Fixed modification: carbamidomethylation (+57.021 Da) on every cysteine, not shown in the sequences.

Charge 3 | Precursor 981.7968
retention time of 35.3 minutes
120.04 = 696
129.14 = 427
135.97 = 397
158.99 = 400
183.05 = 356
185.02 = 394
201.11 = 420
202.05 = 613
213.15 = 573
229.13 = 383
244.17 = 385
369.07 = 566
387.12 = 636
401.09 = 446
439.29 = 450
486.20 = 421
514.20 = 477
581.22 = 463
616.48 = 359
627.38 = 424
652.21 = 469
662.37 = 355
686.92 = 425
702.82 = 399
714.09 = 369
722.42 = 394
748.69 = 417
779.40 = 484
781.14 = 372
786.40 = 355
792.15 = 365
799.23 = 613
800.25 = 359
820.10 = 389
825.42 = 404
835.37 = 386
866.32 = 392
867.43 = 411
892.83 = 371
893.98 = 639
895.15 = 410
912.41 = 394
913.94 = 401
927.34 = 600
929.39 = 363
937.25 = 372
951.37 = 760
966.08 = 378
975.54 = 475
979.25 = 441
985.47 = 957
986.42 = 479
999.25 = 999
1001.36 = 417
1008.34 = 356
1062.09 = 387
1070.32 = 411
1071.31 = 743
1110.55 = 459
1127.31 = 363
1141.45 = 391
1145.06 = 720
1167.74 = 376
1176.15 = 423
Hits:
- NSNAGGGGGAGGPHDPTGLLDAASLFAYWGR (confidence 90%)
Error: -0.3 ppm
Matched intensity: 20%
Backbone bonds with an ion: 9 of 30
Protein: Toutatis, isoform E (tou, A8DYA3)
Measured neutral mass: 2942.369 Da
Identified fragments: immonium F (120.04) | immonium Y (135.97) | immonium W (158.99) | b2 (202.05) | b4 (387.12) | y4 (581.22) | y5 (652.21) | b17(2+) (702.82) | y6 (799.23) | y7 (912.41) | y9 (1070.32) | y10 (1141.45)

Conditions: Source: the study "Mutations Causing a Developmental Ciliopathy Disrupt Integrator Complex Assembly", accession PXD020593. Species listed for the study: Drosophila melanogaster and Homo sapiens. Nuclear extracts, anti-FLAG agarose immunoprecipitation, S-Trap digestion with trypsin; nanoLC-MS/MS on C18 PepMap column, Orbitrap Fusion, positive mode top-speed DDA with ion-trap CID MS/MS, label free. The sample: strain: S2. The enzyme used for digestion was trypsin. Run on Orbitrap Fusion. Fragment m/z values are accurate only to about 0.5.